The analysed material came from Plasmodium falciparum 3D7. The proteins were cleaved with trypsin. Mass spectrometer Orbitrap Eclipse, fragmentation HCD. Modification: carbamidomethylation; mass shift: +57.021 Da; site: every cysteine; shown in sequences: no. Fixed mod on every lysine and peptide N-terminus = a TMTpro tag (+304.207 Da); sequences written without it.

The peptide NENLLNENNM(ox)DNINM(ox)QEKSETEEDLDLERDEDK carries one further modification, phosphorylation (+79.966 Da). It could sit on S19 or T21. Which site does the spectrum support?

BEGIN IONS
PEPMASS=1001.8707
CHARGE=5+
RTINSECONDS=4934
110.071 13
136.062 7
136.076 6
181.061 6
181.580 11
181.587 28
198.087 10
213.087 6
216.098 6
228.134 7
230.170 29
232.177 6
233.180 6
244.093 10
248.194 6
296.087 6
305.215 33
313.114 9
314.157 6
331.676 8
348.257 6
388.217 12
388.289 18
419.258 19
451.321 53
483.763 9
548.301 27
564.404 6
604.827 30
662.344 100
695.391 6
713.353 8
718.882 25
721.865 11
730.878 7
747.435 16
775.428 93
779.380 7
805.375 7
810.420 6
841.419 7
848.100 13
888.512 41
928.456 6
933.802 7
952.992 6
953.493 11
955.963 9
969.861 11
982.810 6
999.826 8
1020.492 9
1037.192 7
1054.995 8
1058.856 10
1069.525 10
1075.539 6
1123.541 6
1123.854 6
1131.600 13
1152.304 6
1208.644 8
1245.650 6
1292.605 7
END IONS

NENLLNENNM(ox)DNINM(ox)QEKS(ph)ETEEDLDLERDEDK, modified at S19. S19, not T21, is consistent with y_13^2+ at 955.963 and y_14^2+ at 1020.492.

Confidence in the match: 0.95
What each peak is: 662.344 -> b_3, 775.428 -> b_4, 451.321 -> y_1, 888.512 -> b_5, 305.215 -> cleaved tag, 604.827 -> y_7^2+, 548.301 -> b_2, 718.882 -> y_9^2+, 419.258 -> b_1, 747.435 -> a_4, 1131.600 -> b_7, 244.093 -> int(EN), 955.963 -> y_13^2+, 1020.492 -> y_14^2+, 483.763 -> y_5^2+, 1208.644 -> y_7, 1054.995 -> y_15-98^2+, 228.134 -> int(NL), 810.420 -> y_4, 1245.650 -> b_8, 216.098 -> int(EN-28), 695.391 -> y_3